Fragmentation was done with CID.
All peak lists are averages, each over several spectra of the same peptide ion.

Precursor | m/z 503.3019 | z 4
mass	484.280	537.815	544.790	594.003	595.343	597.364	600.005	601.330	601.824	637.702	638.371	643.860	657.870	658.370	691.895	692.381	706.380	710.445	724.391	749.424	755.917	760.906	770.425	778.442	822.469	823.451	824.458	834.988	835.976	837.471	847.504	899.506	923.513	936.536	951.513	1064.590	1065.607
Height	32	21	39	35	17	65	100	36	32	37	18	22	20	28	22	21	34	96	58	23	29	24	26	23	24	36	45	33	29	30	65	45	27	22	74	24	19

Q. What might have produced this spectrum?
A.
1. VIEILRPDVQHLLSHLK, 99%

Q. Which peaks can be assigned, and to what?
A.
484.280,y4
597.364,y5
710.445,y6
847.504,y7
537.815,y9^2
643.860,y11^2
778.442,y13^2
834.988,y14^2
899.506,y15^2
600.005,y15^3
637.702,y16^3
936.536,b8
923.513,b16-H2O^2

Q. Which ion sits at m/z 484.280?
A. The identity of the m/z 484.280 peak is y4: the last 4 residues (SHLK), charge 1+.

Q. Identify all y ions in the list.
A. y4, y5, y6, y7, y9, y11, y13, y14, y15 and y16.

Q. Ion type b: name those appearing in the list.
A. b8.